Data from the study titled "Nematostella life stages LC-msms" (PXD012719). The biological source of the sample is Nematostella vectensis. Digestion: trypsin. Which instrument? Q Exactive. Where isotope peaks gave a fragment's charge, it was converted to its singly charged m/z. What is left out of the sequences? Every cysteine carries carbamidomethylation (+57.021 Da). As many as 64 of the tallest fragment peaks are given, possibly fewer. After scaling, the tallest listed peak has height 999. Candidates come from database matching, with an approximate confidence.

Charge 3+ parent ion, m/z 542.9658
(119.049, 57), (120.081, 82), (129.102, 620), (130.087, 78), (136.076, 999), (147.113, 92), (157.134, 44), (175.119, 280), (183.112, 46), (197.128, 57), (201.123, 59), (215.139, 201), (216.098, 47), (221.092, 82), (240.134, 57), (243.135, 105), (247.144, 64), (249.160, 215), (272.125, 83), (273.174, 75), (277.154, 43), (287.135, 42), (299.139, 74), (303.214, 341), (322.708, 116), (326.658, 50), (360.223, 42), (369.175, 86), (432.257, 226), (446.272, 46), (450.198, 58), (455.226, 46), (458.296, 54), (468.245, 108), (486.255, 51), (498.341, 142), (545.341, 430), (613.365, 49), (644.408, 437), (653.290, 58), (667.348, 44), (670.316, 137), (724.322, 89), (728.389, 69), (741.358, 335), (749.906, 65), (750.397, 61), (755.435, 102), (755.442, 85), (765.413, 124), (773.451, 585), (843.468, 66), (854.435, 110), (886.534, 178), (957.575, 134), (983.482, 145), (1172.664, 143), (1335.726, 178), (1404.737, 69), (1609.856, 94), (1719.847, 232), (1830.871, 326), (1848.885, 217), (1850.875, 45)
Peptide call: KYYSQALEVLEKR, secure, 99%
Mods: none
Formula: C74H119N19O22
Monoisotopic mass: 1625.8777 Da
Precursor mass error: -1.3 ppm
Matched intensity: 59%
Cleavages seen: 11 of 12
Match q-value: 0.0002
Protein's organism: Nematostella vectensis
Precursor neutral mass: 1625.876 Da
Order taken from the database: S4-Q5
Annotated peaks:
(119.049, 57) "none", (120.081, 82) "none", (129.102, 620) "none", (130.087, 78) "none", (136.076, 999) "immonium Y", (147.113, 92) "none", (157.134, 44) "none", (175.119, 280) "y1", (183.112, 46) "none", (197.128, 57) "none", (201.123, 59) "none", (215.139, 201) "int(LE-CO)", (216.098, 47) "int(SQ)", (221.092, 82) "none", (240.134, 57) "none", (243.135, 105) "int(LE)", (247.144, 64) "none", (249.160, 215) "none", (272.125, 83) "none", (273.174, 75) "y4 2+", (277.154, 43) "none", (287.135, 42) "int(SQA)", (299.139, 74) "none", (303.214, 341) "y2", (322.708, 116) "y5 2+", (326.658, 50) "b5-H2O 2+", (360.223, 42) "none", (369.175, 86) "none", (432.257, 226) "y3", (446.272, 46) "none", (450.198, 58) "int(YSQA)", (455.226, 46) "b3", (458.296, 54) "none", (468.245, 108) "none", (486.255, 51) "none", (498.341, 142) "none", (545.341, 430) "y4", (613.365, 49) "none", (644.408, 437) "y5", (653.290, 58) "b5-NH3", (667.348, 44) "none", (670.316, 137) "b5", (724.322, 89) "none", (728.389, 69) "none", (741.358, 335) "b6", (749.906, 65) "y12 2+", (750.397, 61) "none", (755.435, 102) "none", (755.442, 85) "y6-H2O", (765.413, 124) "none", (773.451, 585) "y6", (843.468, 66) "none", (854.435, 110) "b7", (886.534, 178) "y7", (957.575, 134) "y8", (983.482, 145) "b8", (1172.664, 143) "y10", (1335.726, 178) "y11", (1404.737, 69) "none", (1609.856, 94) "none", (1719.847, 232) "none", (1830.871, 326) "none", (1848.885, 217) "none", (1850.875, 45) "none"